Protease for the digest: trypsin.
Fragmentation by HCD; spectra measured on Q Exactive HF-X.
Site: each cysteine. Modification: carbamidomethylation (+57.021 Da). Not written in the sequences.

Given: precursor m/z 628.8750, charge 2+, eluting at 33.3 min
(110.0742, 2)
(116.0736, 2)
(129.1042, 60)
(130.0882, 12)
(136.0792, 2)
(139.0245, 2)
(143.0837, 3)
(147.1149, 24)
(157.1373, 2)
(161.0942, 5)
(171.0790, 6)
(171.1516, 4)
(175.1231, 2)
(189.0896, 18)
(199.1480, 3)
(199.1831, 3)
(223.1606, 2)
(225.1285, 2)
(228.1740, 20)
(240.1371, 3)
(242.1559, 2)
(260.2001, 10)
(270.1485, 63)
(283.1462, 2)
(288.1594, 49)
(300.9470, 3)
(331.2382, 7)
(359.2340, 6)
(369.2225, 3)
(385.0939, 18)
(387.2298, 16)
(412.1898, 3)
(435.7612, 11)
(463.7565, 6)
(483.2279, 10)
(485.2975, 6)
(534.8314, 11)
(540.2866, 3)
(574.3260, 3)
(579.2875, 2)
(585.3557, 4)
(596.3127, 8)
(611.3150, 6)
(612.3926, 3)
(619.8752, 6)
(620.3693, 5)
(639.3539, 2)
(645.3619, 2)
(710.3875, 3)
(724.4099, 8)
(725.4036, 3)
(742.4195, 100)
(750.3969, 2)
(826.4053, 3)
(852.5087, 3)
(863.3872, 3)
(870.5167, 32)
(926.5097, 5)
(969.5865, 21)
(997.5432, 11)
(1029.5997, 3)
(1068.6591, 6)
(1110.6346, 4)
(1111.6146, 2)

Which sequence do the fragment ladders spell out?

The precursor appears at m/z 628.8750 with charge 2+; its neutral mass is 1255.735 Da.

y ions read from the C-terminal end; the starting point is water plus a proton (19.018):
y1 147.1149: +128.0971 = K
y2 260.2001: +113.0852 = L/I
y3 331.2382: +71.0381 = A
y5 574.3260: +243.0878 = a mass that would fit D + Q, or E + N, or G + W
y6 645.3619: +71.0359 = A
y7 742.4195: +97.0576 = P
y8 870.5167: +128.0972 = K
y9 969.5865: +99.0698 = V
y10 1068.6591: +99.0726 = V
Mass difference, last y ion to MH+: 188.08 = a mass that would fit S + T

From a start of one proton (1.007), the b ions read from the N-terminal end:
b2 189.0896: +188.0823 = a mass that would fit S + T
b3 288.1594: +99.0698 = V
b4 387.2298: +99.0704 = V
b? 926.5097: +539.2799 = an unassigned stretch
b? 997.5432: +71.0335 = A
b? 1110.6346: +113.0914 = L/I
The gap from the last b ion to the whole peptide (MH+, less water) is 128.10, which corresponds to K

So far the sequence reads [188.0823]VVKPA[243.0878]ALK, with masses in place of the unread parts. Any L could be I.

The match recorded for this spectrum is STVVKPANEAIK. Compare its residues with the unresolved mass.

Gap 188.0823 -> ST (188.080)
Gap 243.0878 -> NE (243.086)
Total: 1255.714 Da calculated, 1255.735 Da from the precursor.

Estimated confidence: confident, 99%
Interpreted peaks:
y1 147.1149
y2 260.2001
y3 331.2382
y5 574.3260
y6 645.3619
y7 742.4195
y8 870.5167
y8++ 435.7612
y9 969.5865
y9++ 485.2975
y10 1068.6591
y10++ 534.8314
y11++ 585.3557
b2 189.0896
b3 288.1594
b4 387.2298
b9 926.5097
b9++ 463.7565
b10 997.5432
b11 1110.6346
y1-H2O 129.1042
y1-NH3 130.0882
y7-H2O 724.4099
y8-H2O 852.5087
b2-H2O 171.0790
b3-H2O 270.1485
b4-H2O 369.2225
a2 161.0942
a4 359.2340
internal VV-CO 171.1516
internal VV 199.1480
internal VK 228.1740
internal PAN 283.1462
internal PANE 412.1898
internal PANEA 483.2279
internal PANEAI 596.3127